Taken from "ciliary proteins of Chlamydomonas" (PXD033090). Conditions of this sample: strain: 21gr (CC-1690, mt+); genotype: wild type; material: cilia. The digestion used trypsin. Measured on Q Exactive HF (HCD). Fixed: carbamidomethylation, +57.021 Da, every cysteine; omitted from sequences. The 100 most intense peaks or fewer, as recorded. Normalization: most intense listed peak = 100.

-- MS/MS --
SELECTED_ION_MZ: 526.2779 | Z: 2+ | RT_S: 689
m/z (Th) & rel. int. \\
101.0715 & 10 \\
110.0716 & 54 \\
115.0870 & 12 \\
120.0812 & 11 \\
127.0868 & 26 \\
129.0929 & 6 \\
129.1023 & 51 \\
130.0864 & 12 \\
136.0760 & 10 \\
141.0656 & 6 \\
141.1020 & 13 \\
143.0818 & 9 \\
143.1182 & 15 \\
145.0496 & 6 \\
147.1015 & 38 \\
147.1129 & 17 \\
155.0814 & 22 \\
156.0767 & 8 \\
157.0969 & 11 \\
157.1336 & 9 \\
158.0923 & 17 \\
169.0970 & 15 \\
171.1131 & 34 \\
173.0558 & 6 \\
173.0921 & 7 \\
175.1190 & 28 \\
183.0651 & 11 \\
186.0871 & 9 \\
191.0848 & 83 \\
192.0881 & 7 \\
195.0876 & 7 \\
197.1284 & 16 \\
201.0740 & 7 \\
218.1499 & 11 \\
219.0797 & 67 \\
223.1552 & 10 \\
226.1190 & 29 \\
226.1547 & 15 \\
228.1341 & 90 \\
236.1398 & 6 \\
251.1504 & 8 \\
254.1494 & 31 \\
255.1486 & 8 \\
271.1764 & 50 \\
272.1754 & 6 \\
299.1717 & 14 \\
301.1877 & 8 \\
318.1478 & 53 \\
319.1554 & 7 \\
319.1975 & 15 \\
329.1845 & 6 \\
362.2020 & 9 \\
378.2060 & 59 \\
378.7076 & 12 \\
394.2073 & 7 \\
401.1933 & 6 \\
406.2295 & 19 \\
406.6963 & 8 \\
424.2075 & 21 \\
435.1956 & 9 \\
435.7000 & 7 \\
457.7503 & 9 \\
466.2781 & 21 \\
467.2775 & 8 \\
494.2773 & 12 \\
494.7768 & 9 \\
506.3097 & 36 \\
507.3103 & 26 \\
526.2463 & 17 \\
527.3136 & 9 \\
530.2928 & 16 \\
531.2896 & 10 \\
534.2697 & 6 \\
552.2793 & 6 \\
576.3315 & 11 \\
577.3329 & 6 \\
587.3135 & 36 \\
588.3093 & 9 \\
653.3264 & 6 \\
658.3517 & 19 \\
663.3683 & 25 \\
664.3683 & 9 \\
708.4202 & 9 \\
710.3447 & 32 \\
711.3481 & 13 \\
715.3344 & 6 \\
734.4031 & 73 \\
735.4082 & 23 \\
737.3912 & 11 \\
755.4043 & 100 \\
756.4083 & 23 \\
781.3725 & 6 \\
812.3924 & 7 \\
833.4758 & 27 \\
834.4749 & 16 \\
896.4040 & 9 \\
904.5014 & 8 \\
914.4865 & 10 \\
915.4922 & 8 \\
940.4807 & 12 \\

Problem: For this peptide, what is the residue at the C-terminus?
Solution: Residue: lysine (K).

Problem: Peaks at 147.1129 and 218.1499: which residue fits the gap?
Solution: The peaks are 71.0370 apart, matching alanine (A) with residue mass 71.0371.

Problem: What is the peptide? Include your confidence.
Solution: M(ox)AVASGLSTAK [0.99]

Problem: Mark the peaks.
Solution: y1-18 129.1023; y1-17 130.0864; y1 147.1129; b2-64 155.0814; a2 191.0848; a2 M+1 192.0881; y2 218.1499; b2 219.0797; b3-64 254.1494; y3-18 301.1877; b3 318.1478; y3 319.1975; internal AVAS 329.1845; y4 406.2295; parent-64^2+ 494.2773; parent-64^2+ M+1 494.7768; y6 576.3315; y6 M+1 577.3329; y7 663.3683; y7 M+1 664.3683; y8 734.4031; y8 M+1 735.4082; y9 833.4758; y9 M+1 834.4749; y10 904.5014

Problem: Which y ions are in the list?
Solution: y1, y2, y3, y4, y6, y7, y8, y9 and y10.

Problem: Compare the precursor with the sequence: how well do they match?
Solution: The mass error is +3.1 ppm, as the calculated m/z is 526.2762.